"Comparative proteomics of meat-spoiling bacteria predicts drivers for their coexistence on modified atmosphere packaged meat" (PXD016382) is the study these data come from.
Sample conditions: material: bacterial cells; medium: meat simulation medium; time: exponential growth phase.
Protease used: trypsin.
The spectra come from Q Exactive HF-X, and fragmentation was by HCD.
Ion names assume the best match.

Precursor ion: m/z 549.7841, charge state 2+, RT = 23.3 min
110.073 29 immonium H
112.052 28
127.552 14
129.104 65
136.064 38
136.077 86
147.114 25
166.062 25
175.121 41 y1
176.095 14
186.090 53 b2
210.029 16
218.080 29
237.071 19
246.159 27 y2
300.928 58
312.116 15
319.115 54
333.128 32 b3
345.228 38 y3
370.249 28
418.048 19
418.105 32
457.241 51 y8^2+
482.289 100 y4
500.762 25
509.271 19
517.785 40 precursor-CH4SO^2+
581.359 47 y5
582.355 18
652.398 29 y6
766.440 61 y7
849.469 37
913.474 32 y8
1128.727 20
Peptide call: GQM(ox)NAVHVAR
Estimated confidence: 99%
Alternatives: none in contention
Modifications: oxidation on M3
Chemical formula: C44H75N17O14S
Mass error: +12.4 ppm
Cleavages seen: 8 of 9
Termini: one end was not made by the enzyme